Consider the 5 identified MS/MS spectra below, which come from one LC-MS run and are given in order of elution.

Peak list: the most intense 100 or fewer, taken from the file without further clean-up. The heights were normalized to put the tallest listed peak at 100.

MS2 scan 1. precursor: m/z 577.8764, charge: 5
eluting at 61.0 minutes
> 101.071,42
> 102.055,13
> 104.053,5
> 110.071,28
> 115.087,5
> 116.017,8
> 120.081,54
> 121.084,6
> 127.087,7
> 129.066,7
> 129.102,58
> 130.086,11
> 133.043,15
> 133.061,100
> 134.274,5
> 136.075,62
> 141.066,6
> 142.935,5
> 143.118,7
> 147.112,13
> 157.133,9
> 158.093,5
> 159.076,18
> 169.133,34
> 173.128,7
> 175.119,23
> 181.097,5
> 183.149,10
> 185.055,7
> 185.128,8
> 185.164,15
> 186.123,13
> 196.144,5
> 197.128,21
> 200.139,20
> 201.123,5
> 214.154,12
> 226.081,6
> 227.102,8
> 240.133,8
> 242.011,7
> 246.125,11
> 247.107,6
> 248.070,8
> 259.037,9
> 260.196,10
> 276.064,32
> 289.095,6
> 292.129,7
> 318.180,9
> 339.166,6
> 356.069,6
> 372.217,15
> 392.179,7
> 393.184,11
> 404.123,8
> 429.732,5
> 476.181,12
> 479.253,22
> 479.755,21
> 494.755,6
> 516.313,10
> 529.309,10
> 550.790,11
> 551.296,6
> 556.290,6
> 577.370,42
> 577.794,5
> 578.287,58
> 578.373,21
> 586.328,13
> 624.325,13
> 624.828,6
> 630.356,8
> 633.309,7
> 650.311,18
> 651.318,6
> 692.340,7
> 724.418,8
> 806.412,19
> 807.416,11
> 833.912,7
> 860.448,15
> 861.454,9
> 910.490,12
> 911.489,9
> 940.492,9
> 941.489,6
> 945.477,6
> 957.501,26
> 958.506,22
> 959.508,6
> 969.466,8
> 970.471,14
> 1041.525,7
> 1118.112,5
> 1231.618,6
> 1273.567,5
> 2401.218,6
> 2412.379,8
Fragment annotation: y1 = 175.119; y6²⁺ = 372.217; y7²⁺ = 429.732; y9²⁺ = 550.790; y10²⁺ = 624.325; y13²⁺ = 833.912; y13³⁺ = 556.290; b2 = 276.064; b3 = 404.123; y1-NH3 = 158.093; y8-H2O = 969.466; y8-NH3 = 970.471; a2 = 248.070; immonium Q = 101.071; immonium E = 102.055; immonium H = 110.071; immonium F = 120.081; immonium C(cam) = 133.043; immonium Y = 136.075; immonium F+i = 121.084; y9²⁺+i = 551.296; y10²⁺+i = 624.828
ID: DC[Carbamidomethyl]QLNAHKDHQYQFLEDAVRNQR
Match probability: 90%
Other possibilities: none in contention
Modifications: carbamidomethylation on C2 | Error: +1.1 ppm | Cleavages seen: 8 of 22 | Organism: Homo sapiens

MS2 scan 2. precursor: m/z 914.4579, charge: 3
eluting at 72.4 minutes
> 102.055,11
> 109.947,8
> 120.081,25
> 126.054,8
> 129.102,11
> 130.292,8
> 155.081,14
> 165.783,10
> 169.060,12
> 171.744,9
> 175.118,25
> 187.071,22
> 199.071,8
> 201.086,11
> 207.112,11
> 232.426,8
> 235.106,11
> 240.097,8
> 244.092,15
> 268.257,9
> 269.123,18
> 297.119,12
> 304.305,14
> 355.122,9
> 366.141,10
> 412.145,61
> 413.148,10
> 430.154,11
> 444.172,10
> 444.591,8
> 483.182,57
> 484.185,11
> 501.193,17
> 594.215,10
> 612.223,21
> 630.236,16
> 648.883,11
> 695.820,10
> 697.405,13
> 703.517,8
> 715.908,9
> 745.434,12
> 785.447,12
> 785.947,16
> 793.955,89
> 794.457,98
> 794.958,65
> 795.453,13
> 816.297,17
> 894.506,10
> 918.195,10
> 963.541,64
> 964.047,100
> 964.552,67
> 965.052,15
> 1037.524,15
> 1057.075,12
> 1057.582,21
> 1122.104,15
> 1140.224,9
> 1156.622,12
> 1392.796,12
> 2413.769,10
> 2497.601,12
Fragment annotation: y1 = 175.118; y12 = 1392.796; y13²⁺ = 745.434; y14²⁺ = 793.955; y17²⁺ = 963.541; y21²⁺ = 1156.622; b2 = 187.071; b5 = 430.154; b6 = 501.193; b7 = 630.236; b9 = 816.297; y14-NH3²⁺ = 785.447; b2-H2O = 169.060; b3-H2O = 240.097; b4-H2O = 297.119; b5-H2O = 412.145; b6-H2O = 483.182; b7-H2O = 612.223; a1 = 102.055; internal-AE = 201.086; internal-AGD = 244.092; b5-H2O+i = 413.148; b6-H2O+i = 484.185; y14-NH3²⁺+i = 785.947; y14²⁺+i = 794.457; y14²⁺+2i = 794.958; y14²⁺+3i = 795.453; y17²⁺+i = 964.047; y17²⁺+2i = 964.552; y17²⁺+3i = 965.052
ID: EGAGDAEADPLEPPPPQQQLGLSLRR
Match probability: 90%
Other possibilities: none in contention
Modifications: none | Error: -9.5 ppm | Cleavages seen: 9 of 25 | Organism: Homo sapiens

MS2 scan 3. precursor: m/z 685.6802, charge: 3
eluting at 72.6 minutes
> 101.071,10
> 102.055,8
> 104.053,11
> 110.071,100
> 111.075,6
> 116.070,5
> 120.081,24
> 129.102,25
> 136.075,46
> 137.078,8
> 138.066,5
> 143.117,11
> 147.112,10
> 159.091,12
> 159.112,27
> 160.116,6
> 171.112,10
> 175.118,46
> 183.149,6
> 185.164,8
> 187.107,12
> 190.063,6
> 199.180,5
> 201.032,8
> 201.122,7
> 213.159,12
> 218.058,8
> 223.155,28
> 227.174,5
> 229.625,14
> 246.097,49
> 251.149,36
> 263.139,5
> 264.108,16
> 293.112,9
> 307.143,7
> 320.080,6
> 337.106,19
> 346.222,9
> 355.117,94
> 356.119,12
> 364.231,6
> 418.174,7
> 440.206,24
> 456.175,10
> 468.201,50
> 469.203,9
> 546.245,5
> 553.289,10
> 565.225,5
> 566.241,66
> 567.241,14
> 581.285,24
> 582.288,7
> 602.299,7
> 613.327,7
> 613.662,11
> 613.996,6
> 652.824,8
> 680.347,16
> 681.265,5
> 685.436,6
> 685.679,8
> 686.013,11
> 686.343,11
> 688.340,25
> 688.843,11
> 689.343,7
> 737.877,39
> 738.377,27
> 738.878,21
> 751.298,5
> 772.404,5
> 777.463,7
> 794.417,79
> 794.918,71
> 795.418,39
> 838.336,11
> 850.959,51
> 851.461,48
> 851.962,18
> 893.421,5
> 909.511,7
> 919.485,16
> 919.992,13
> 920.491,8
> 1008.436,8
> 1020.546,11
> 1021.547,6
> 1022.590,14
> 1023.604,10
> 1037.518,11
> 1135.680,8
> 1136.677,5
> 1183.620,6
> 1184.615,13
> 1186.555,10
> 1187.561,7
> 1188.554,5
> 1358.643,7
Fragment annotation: y1 = 175.118; y4 = 566.241; y5 = 681.265; y7 = 893.421; y10²⁺ = 602.299; y11²⁺ = 652.824; y12²⁺ = 688.340; y13²⁺ = 737.877; y14²⁺ = 794.417; y15²⁺ = 850.959; y16²⁺ = 919.485; y16³⁺ = 613.327; b2 = 218.058; b3 = 355.117; b4 = 468.201; b5 = 581.285; b6 = 680.347; y3-NH3 = 418.174; y12-NH3 = 1358.643; b3-H2O = 337.106; a2 = 190.063; a4 = 440.206; a5 = 553.289; p³⁺ = 685.679; internal-VA-CO = 143.117; internal-VA = 171.112; internal-LV-CO = 185.164; internal-LL-CO = 199.180; internal-LV = 213.159; internal-HL-CO = 223.155; internal-LL = 227.174; internal-HL = 251.149; internal-HLL = 364.231; immonium E = 102.055; immonium M = 104.053; immonium H = 110.071; immonium H+i = 111.075; b3+i = 356.119; b4+i = 469.203; y4+i = 567.241; b5+i = 582.288; y16³⁺+i = 613.662; y16³⁺+2i = 613.996; p³⁺+i = 686.013; p³⁺+2i = 686.343; y12²⁺+i = 688.843; y12²⁺+2i = 689.343; y13²⁺+i = 738.377; y13²⁺+2i = 738.878; y14²⁺+i = 794.918; y14²⁺+2i = 795.418; y15²⁺+i = 851.461; y15²⁺+2i = 851.962; y16²⁺+i = 919.992; y16²⁺+2i = 920.491
ID: GC[Carbamidomethyl]HLLVATPGRLVDMMER
Match probability: 99%
Other possibilities: none in contention
Modifications: carbamidomethylation on C2 | Error: -1.7 ppm | Cleavages seen: 11 of 17
Further peaks fit a co-eluting peptide: GQC[Carbamidomethyl]IKEAHLPPGAMAAVGLSWEEC[Carbamidomethyl]K/4 at m/z 685.58, with y1 = 147.112; y2 = 307.143; y4 = 565.225; y6 = 838.336; y8 = 1008.436; b9 = 1037.518

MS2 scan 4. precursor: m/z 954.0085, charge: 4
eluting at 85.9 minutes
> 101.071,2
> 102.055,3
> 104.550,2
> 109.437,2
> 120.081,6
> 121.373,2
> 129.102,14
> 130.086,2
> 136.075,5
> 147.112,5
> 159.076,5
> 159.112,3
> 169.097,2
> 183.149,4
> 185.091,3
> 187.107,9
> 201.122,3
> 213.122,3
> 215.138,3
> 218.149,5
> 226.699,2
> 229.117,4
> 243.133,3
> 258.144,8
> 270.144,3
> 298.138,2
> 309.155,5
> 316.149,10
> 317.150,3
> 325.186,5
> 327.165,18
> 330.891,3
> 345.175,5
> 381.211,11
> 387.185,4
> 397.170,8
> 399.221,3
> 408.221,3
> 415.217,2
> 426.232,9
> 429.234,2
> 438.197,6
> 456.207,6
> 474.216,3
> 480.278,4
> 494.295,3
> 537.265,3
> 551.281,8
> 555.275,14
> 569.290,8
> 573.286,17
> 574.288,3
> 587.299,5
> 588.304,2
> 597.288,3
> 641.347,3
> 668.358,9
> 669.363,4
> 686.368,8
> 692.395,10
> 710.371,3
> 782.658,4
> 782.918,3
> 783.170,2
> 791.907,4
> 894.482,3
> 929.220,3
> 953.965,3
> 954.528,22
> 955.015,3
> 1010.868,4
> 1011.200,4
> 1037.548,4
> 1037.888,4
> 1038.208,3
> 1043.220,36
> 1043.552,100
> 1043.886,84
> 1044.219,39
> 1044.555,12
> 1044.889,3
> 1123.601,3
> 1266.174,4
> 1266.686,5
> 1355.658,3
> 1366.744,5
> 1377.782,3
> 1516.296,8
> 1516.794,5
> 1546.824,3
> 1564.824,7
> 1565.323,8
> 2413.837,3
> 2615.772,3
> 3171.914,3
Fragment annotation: y1 = 147.112; y2 = 218.149; y3 = 381.211; y4 = 480.278; y6 = 710.371; y8 = 894.482; y23²⁺ = 1266.174; y28³⁺ = 1010.868; y29³⁺ = 1043.220; b2 = 159.076; b3 = 258.144; b4 = 345.175; b6 = 573.286; b7 = 686.368; y1-H2O = 129.102; y1-NH3 = 130.086; y2-NH3 = 201.122; b4-H2O = 327.165; b5-H2O = 426.232; b6-H2O = 555.275; b7-H2O = 668.358; internal-SVE-H2O = 298.138; internal-SVE = 316.149; internal-PPSD = 397.170; internal-VSVE = 415.217; internal-SVEI = 429.234; internal-PPSDSI = 597.288; immonium Q = 101.071; immonium E = 102.055; immonium Y = 136.075; internal-SVE+i = 317.150; b6+i = 574.288; b7-H2O+i = 669.363; y28³⁺+i = 1011.200; y29³⁺+i = 1043.552; y29³⁺+2i = 1043.886; y29³⁺+3i = 1044.219; y23²⁺+i = 1266.686
ID: TGVSVEIPPSDSISETVILRGEPEKLGQALTEVYAK
Match probability: 90%
Other possibilities: none in contention
Modifications: none | Error: -1.2 ppm | Cleavages seen: 13 of 35 | Organism: Homo sapiens

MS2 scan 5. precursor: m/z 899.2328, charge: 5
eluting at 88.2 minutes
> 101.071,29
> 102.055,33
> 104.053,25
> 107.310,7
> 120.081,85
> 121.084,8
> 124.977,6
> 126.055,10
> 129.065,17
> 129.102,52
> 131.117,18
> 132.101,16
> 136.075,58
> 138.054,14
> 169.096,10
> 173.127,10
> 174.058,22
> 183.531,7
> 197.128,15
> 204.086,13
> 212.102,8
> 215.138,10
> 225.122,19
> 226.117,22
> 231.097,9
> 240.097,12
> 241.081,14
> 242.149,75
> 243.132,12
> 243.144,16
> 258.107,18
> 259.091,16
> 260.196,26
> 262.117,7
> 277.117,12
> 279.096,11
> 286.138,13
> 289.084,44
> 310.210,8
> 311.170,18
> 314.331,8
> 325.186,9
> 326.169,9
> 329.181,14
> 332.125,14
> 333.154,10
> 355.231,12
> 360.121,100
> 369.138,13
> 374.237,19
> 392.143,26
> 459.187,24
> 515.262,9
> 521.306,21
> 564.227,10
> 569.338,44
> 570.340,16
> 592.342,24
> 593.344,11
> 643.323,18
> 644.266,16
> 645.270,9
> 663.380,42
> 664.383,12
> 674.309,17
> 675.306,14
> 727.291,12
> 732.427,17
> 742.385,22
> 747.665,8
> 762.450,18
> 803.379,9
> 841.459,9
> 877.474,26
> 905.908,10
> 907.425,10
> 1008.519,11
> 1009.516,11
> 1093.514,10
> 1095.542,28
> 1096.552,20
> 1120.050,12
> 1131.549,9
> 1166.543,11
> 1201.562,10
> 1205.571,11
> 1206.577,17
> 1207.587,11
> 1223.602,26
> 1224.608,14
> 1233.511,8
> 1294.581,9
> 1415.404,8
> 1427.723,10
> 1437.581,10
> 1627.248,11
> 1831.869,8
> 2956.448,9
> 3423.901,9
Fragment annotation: y1 = 132.101; y2 = 260.196; y3 = 374.237; y4 = 521.306; y5 = 592.342; y6 = 663.380; y7 = 762.450; y8 = 877.474; y9 = 1008.519; y10 = 1095.542; y11 = 1223.602; b2 = 242.149; b3 = 355.231; b5 = 643.323; b6 = 742.385; b7 = 841.459; b12 = 1427.723; b16 = 1831.869; y11-NH3 = 1206.577; y21-NH3²⁺ = 1201.562; b2-NH3 = 225.122; b16-H2O²⁺ = 907.425; b19-NH3²⁺ = 1093.514; internal-DVA = 286.138; internal-AFN = 333.154; internal-FED = 392.143; immonium Q = 101.071; immonium E = 102.055; immonium M = 104.053; immonium F = 120.081; immonium Y = 136.075; immonium F+i = 121.084; y5+i = 593.344; y6+i = 664.383; y9+i = 1009.516; y10+i = 1096.552; y11-NH3+i = 1207.587; y11+i = 1224.608
ID: LQIQC[Carbamidomethyl]VVEDDKVGTDMLEEQITAFEDYVQSMDVAAFNKI
Match probability: 90%
Other possibilities: none in contention
Modifications: carbamidomethylation on C5 | Error: +2.3 ppm | Cleavages seen: 18 of 38 | Organism: Homo sapiens

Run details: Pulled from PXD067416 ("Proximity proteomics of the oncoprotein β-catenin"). The sample analysed here came from Homo sapiens. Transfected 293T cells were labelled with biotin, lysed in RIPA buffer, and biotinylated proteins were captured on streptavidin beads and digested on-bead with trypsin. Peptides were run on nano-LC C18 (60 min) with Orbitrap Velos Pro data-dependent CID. Sample conditions: strain: HEK293T; material: cells, streptavidin pull-down of biotinylated proteins; treatment: biotin; dose: 500 µM biotin; time: 3 h biotin labelling; medium: DMEM with 10% fetal bovine serum. Peptides were generated by digestion with trypsin. Fragmentation: HCD; instrument: LTQ Orbitrap Velos.